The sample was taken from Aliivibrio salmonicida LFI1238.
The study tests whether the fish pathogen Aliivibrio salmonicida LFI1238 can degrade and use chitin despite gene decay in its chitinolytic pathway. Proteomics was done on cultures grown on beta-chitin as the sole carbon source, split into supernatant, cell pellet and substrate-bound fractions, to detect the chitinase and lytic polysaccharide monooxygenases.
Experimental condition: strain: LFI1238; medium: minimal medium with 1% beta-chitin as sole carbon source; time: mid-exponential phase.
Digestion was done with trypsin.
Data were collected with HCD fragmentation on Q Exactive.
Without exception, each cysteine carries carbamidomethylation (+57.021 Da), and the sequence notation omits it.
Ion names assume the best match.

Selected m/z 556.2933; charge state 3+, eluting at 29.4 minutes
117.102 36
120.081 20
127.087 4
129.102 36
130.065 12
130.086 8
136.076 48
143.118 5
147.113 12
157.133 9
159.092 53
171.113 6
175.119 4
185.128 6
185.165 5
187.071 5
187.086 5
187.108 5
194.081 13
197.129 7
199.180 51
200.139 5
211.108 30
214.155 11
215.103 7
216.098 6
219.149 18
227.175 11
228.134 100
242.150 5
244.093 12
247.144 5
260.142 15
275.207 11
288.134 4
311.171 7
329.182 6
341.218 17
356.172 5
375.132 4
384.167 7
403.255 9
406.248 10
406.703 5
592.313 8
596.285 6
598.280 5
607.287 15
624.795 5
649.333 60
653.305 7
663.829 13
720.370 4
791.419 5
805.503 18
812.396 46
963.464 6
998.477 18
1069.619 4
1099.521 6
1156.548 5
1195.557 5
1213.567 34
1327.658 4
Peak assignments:
  147.113 y1
  275.207 y2
  406.248 y3
  592.313 y5
  649.333 y6
  812.396 y7
  406.703 y7++
  998.477 y8
  1099.521 y9
  1156.548 y10
  1213.567 y11
  607.287 y11++
  663.829 y12++
  720.370 y13++
  228.134 b2
  341.218 b3
  129.102 y1-H2O
  130.086 y1-NH3
  1195.557 y11-H2O
  598.280 y11-H2O++
  211.108 b2-NH3
  200.139 a2
  143.118 internal-IG-CO
  171.113 internal-IG
  187.071 internal-GE
  199.180 internal-II-CO
  214.155 internal-QI-CO
  216.098 internal-GGT
  227.175 internal-II
  242.150 internal-QI
  244.093 internal-GGE
  260.142 internal-MK
  288.134 internal-TW
  329.182 internal-IGGT
  375.132 internal-GGEM
  136.076 Imm-Y
  159.092 Imm-W
Putative peptide: VQIIGGTWYGGEMKK
Reliability: secure, 99%
Modifications: none | Elemental formula: C76H119N19O21S | Error: +1.9 ppm | Backbone bonds with an ion: 12 of 14 | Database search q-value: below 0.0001 | Organism: Aliivibrio salmonicida | Precursor neutral mass: 1665.858 Da